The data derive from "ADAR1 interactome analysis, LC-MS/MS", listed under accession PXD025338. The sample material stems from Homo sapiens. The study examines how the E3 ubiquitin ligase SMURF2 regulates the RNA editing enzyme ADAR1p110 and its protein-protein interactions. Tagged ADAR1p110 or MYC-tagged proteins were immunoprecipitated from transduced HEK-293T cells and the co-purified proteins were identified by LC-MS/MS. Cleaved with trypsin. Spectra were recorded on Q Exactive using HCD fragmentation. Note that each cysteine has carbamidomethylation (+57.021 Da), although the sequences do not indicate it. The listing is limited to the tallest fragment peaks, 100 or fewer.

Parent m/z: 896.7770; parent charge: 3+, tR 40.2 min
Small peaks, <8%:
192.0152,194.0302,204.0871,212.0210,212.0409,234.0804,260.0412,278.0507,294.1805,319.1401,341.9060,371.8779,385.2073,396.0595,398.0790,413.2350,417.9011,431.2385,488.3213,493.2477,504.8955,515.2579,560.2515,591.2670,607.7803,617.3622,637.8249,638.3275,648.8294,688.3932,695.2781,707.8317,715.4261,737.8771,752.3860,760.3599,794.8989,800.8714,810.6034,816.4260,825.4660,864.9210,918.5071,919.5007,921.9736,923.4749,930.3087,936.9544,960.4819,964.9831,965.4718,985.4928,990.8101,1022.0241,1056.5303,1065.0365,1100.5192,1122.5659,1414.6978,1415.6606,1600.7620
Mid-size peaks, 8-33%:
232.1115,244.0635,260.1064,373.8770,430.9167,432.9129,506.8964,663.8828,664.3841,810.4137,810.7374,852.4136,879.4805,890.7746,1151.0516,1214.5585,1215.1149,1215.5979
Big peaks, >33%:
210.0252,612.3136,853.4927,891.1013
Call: CVKGDSLSLKGETVNDCHAEIISR 0.99
Modified residues: only the fixed ones
Calculated mass: 2687.3007 Da
Cleavages seen: 15 of 23
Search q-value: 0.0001
Identified fragments:
232.1115	a2
260.1064	b2
413.2350	y7^2
488.3213	y4
493.2477	y8^2
560.2515	b5
607.7803	y10^2
617.3622	y5
637.8249	b12^2
638.3275	b12^2+i
688.3932	y6
707.8317	y12^2
737.8771	b14^2
760.3599	b7
794.8989	b15^2
800.8714	y14^2
810.4137	y22^3
825.4660	y7
852.4136	b16^2
864.9210	y15^2
890.7746	precursor-18^3
891.1013	precursor-17^3
960.4819	b9
964.9831	y17^2
985.4928	y8
1056.5303	y19-17^2
1065.0365	y19^2
1100.5192	y9
1122.5659	y20^2
1151.0516	y21^2
1214.5585	y10
1215.1149	y22^2
1414.6978	y12
1600.7620	y14